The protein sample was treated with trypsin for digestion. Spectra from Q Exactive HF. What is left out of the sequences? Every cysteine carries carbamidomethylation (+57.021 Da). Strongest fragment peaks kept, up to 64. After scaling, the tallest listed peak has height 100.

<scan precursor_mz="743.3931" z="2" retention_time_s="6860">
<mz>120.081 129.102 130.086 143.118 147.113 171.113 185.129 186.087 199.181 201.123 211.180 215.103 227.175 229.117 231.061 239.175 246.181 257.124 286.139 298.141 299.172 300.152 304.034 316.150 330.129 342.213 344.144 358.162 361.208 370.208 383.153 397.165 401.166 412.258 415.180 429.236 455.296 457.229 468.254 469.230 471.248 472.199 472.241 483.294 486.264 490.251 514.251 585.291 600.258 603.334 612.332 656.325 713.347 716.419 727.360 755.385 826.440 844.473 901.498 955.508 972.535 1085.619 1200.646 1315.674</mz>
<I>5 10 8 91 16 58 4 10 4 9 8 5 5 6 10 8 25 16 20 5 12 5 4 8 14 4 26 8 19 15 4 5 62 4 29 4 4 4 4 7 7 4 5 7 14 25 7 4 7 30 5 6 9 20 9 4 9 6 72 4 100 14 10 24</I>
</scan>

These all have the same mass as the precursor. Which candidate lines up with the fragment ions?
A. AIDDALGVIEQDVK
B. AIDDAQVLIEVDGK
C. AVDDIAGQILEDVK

C (AVDDIAGQILEDVK).

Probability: 99%
Explained peaks:
y1 147.113
y2 246.181
y3 361.208
y4 490.251
y5 603.334
y6 716.419
y7 844.473
y8 901.498
y9 972.535
y10 1085.619
y11 1200.646
y12 1315.674
b2 171.113
b3 286.139
b4 401.166
b5 514.251
b6 585.291
y1-H2O 129.102
y1-NH3 130.086
y4-H2O 472.241
y9-NH3 955.508
b4-H2O 383.153
a2 143.118
internal IA 185.129
internal GQ 186.087
internal IL-CO 199.181
internal DI-CO 201.123
internal VD 215.103
internal IL 227.175
internal DI 229.117
internal DD 231.061
internal AGQ 257.124
internal GQI 299.172
internal DIA 300.152
internal VDD 330.129
internal DDI 344.144
internal LED 358.162
internal IAGQ 370.208
internal GQIL 412.258
internal DDIA 415.180
internal LEDV 457.229